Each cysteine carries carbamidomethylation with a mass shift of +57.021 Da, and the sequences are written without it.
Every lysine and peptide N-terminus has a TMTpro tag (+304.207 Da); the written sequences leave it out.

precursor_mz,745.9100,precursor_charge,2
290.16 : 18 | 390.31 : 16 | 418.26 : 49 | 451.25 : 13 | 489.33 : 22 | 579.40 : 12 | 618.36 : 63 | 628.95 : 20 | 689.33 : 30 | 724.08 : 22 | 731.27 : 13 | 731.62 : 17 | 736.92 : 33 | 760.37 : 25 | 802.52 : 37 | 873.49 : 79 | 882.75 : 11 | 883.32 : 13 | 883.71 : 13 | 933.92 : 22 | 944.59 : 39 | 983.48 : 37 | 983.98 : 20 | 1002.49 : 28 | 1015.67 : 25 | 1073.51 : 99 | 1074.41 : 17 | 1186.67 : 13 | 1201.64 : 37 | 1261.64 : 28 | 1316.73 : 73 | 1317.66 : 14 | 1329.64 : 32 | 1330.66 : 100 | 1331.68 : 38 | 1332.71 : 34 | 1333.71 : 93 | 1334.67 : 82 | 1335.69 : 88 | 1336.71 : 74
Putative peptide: LAELAAAAGEDR 99%
Theoretical neutral mass: 1489.8061 Da | Error: -0.4 ppm | Explained intensity: 48% | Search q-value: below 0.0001 | Residues whose order the peaks leave open: G9-E10
Peak identities:
290.16 : 18 (y2) | 390.31 : 16 (a1) | 418.26 : 49 (b1) | 451.25 : 13 (?) | 489.33 : 22 (b2) | 579.40 : 12 (?) | 618.36 : 63 (b3 or y6) | 628.95 : 20 (?) | 689.33 : 30 (y7) | 724.08 : 22 (?) | 731.27 : 13 (?) | 731.62 : 17 (b4) | 736.92 : 33 (parent-H2O²⁺) | 760.37 : 25 (y8) | 802.52 : 37 (b5) | 873.49 : 79 (y9) | 882.75 : 11 (?) | 883.32 : 13 (?) | 883.71 : 13 (?) | 933.92 : 22 (?) | 944.59 : 39 (b7) | 983.48 : 37 (?) | 983.98 : 20 (?) | 1002.49 : 28 (y10) | 1015.67 : 25 (b8) | 1073.51 : 99 (y11) | 1074.41 : 17 (y11 M+1) | 1186.67 : 13 (?) | 1201.64 : 37 (b10) | 1261.64 : 28 (?) | 1316.73 : 73 (b11) | 1317.66 : 14 (b11 M+1) | 1329.64 : 32 (?) | 1330.66 : 100 (?) | 1331.68 : 38 (?) | 1332.71 : 34 (?) | 1333.71 : 93 (?) | 1334.67 : 82 (?) | 1335.69 : 88 (?) | 1336.71 : 74 (?)

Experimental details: Taxon: Streptomyces formicae. Sample conditions: material: whole-cell biomass; medium: SFM agar; time: 5 days growth. The enzyme used for digestion was trypsin. Setup: Orbitrap Eclipse, CID. Low-resolution MS/MS; allow 0.5 m/z on fragment masses.